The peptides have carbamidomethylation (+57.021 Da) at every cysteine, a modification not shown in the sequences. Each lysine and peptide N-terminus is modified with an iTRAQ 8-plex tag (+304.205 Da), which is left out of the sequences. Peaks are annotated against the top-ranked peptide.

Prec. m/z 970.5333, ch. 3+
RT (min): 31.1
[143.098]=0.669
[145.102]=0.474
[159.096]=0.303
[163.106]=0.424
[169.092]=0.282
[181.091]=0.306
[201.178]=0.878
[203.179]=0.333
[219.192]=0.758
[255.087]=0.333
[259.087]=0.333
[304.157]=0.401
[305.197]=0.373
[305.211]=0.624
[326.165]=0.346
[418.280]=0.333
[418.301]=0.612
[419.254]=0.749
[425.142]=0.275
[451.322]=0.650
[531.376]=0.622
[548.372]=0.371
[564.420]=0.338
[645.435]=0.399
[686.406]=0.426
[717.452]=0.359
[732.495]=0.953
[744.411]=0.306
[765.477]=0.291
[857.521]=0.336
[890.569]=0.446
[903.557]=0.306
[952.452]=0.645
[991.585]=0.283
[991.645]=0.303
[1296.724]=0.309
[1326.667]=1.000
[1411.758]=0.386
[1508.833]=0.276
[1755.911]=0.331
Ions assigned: 451.322 = y(1) +K, 732.495 = y(4) +PAL, 890.569 = y(6) +GT, 418.301 = b(1) +I, 531.376 = b(2) +L, 717.452 = b(3) +W, 1326.667 = b(9), 1755.911 = b(13), 425.142 = internal HGDD
Potential peptides:
1) ILWANHGDDISTQYTGTPALK [very likely]
Modifications: only the fixed ones
Chemical formula: C117[13C]14H205N33[15N]2O39
Calculated mass: 2908.5544 Da
Explained intensity: 29%
Cleavages seen: 8 of 20
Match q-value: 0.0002
Source protein: SAC domain-containing protein (Ahy_Scaffold1g107201, A0A444WUZ4)
Residues: 443-463
Species: Arachis hypogaea
Measured neutral mass: 2908.578 Da
Order taken from the database: A4-D9, I10-Q13, Y14-T15, G16-T17, P18-L20

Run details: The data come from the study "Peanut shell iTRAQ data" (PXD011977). organism=Arachis hypogaea. Recorded for this sample: run type: fraction series; material: shell; extract: high-pH reversed-phase peptide fraction; itraq channels: mixed treatment conditions. enzyme=trypsin. These spectra were measured on TripleTOF 5600.